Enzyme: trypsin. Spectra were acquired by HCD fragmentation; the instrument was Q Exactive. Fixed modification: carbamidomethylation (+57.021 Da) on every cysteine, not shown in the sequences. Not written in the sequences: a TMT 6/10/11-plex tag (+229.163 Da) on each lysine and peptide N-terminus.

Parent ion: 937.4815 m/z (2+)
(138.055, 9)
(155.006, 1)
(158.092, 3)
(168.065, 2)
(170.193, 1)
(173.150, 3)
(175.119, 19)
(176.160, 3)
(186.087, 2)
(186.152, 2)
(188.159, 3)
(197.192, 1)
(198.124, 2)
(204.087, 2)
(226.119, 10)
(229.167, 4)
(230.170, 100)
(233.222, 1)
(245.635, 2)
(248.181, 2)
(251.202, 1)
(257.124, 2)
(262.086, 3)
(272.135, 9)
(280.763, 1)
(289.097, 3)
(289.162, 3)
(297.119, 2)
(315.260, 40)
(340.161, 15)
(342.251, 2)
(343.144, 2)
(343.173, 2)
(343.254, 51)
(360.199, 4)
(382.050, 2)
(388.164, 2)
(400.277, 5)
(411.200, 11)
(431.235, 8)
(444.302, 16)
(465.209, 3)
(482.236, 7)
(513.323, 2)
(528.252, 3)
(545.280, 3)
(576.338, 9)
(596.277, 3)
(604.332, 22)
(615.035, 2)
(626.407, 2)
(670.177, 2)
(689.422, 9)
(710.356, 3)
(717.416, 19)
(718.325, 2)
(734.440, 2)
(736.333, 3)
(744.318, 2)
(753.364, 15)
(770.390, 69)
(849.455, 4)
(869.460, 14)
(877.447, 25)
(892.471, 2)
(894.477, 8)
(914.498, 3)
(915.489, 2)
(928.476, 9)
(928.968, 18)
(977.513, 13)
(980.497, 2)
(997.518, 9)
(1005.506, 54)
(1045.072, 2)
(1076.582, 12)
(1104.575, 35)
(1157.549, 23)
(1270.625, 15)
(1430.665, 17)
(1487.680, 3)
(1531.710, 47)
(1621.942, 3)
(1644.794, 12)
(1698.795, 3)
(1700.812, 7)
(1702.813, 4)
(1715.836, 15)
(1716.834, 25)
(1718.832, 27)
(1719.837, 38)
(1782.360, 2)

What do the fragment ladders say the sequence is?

Converting the precursor at m/z 937.4815 (2+) to neutral mass gives 1872.948 Da.

y series from the C-terminal end, starting value H2O + H+ (19.018):
y1 175.119: +156.101 = R
y2 289.162: +114.043 = N
y3 360.199: +71.037 = A
y4 431.235: +71.036 = A
y5 545.280: +114.045 = N
y7 770.390: +225.110 = a mass that would fit P + Q
y8 869.460: +99.070 = V
y9 997.518: +128.058 = Q
y10 1157.549: +160.031 = C(+57.02)
y11 1270.625: +113.076 = L/I
y12 1430.665: +160.040 = C(+57.02)
y13 1531.710: +101.045 = T
Gap between the last y ion and the whole peptide (MH+): 342.25 = L/I with the terminal +229.16

Stepping through the b ions from the N-terminus, beginning from a proton (1.007):
b1 343.254: +342.247 = L/I with the terminal +229.16
b2 444.302: +101.048 = T
b3 604.332: +160.030 = C(+57.02)
b4 717.416: +113.084 = L/I
b5 877.447: +160.031 = C(+57.02)
b6 1005.506: +128.059 = Q
b7 1104.575: +99.069 = V

So far the sequence reads LTCLCQV[gap 225.110]NAANR, with masses in place of the unread parts. L is written for L/I.

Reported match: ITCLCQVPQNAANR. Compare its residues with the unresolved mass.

The gap of 225.110 is PQ, calculated 225.111.
Calculated mass 1872.950 Da; observed 1872.948 Da.

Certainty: 0.99
Labelled peaks: y_1 175.12 | y_2 289.16 | y_3 360.20 | y_4 431.24 | y_5 545.28 | y_7 770.39 | y_8 869.46 | y_9 997.52 | y_10 1157.55 | y_11 1270.63 | y_12 1430.67 | y_13 1531.71 | b_1 343.25 | b_2 444.30 | b_3 604.33 | b_4 717.42 | b_5 877.45 | b_6 1005.51 | b_7 1104.58 | y_1-17 158.09 | y_2-17 272.14 | y_3-17 343.17 | y_5-17 528.25 | y_7-17 753.36 | y_9-17 980.50 | a_1 315.26 | a_3 576.34 | a_4 689.42 | a_5 849.46 | a_6 977.51 | a_7 1076.58 | precursor-18^2 928.48 | precursor-17^2 928.97 | int. NA 186.09 | int. PQ-28 198.12 | int. PQ 226.12 | int. NAA 257.12 | int. TC 262.09 | int. CQ 289.10 | int. PQN 340.16 | int. CQV 388.16 | int. PQNA 411.20 | int. PQNAA 482.24 | int. PQNAAN 596.28 | tag ion 230.17